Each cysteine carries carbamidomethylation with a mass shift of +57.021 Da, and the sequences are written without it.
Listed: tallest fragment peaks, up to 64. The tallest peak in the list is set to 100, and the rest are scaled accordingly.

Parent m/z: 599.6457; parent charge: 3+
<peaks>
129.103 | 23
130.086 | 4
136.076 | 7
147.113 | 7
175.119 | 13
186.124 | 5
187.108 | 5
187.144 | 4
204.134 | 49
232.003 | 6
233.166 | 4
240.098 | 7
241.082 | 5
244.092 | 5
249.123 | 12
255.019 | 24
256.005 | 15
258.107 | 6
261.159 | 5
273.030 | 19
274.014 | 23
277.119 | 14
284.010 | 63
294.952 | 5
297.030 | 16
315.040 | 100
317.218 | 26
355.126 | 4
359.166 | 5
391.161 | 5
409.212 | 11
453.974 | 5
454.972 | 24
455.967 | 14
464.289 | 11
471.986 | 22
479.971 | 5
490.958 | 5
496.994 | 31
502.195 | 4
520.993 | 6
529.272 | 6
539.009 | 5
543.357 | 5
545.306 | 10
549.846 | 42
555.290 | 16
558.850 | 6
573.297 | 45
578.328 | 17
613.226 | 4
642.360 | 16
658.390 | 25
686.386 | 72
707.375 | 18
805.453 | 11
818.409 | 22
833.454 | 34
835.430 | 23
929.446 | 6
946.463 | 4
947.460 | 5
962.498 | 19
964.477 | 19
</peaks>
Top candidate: DSRLTIFEQENFLGK, confident, 99%
Mods: none
Molecular formula: C80H125N21O26
Theoretical neutral mass: 1795.9105 Da
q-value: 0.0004
Protein match: Beta-crystallin A4 (CRYBA4, P53673)
Measured neutral mass: 1795.915 Da
Order taken from the database: D1-R3, L4-T5
Identified fragments: y1-H2O 129.103, y1-NH3 130.086, y1 147.113, y2-H2O 186.124, y2-NH3 187.108, y2 204.134, y3 317.218, b3 359.166, internal ENF 391.161, y7-H2O^2+ 409.212, y4 464.289, a5 545.306, b5-H2O 555.290, b5 573.297, y5 578.328, a6 658.390, b6 686.386, y6 707.375, a7 805.453, y7-NH3 818.409, b7 833.454, y7 835.430, y8-H2O 946.463, y8-NH3 947.460, b8 962.498, y8 964.477

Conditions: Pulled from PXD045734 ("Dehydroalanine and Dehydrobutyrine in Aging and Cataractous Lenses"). Sample origin: Homo sapiens. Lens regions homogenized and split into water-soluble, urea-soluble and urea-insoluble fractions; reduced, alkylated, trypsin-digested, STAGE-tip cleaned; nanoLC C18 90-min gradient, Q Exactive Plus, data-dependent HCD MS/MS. Experimental condition: material: lens fiber cells; extract: urea-insoluble fraction; lens region: cortex. The peptides result from digestion with trypsin. Peptides were fragmented with HCD.